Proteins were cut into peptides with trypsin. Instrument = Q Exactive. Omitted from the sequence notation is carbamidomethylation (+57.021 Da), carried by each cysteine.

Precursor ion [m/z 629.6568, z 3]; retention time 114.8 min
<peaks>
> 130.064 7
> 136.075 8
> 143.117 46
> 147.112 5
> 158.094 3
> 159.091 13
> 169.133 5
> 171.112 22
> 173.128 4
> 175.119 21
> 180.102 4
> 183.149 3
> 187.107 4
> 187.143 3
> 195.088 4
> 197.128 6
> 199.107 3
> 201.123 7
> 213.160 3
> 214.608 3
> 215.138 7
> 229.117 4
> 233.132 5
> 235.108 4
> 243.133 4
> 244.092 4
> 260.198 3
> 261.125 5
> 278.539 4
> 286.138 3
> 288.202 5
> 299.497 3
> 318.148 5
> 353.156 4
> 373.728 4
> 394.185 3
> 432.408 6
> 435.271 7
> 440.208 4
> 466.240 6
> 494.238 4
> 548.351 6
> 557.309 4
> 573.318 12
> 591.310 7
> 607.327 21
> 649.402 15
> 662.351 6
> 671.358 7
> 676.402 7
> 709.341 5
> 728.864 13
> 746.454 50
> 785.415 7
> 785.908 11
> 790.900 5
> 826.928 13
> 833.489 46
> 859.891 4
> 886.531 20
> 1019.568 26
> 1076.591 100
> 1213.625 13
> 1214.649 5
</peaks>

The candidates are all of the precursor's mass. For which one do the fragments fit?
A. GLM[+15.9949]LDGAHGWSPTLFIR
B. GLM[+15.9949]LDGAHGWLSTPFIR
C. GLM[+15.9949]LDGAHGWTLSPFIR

GLM[+15.9949]LDGAHGWSPTLFIR, choice A. Series b and y, matched ions: 16 for A, 13 for B and 13 for C.

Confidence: 99%
Annotation:
- a2, 143.117
- y1-NH3, 158.094
- Imm-W, 159.091
- b2, 171.112
- y1, 175.119
- internal TL-CO, 187.143
- internal HG, 195.088
- internal TL-H2O, 197.128
- internal PT, 199.107
- internal LD-CO, 201.123
- internal TL, 215.138
- internal LD, 229.117
- internal LM[+15.9949]-CO, 233.132
- internal DGA, 244.092
- internal LM[+15.9949], 261.125
- internal LDG, 286.138
- y2, 288.202
- b3, 318.148
- y6 2+, 373.728
- y3, 435.271
- y4, 548.351
- y10 2+, 607.327
- y5, 649.402
- y12-H2O 2+, 662.351
- y12 2+, 671.358
- y13 2+, 728.864
- y6, 746.454
- y14 2+, 785.415
- y7, 833.489
- y8, 1019.568
- y9, 1076.591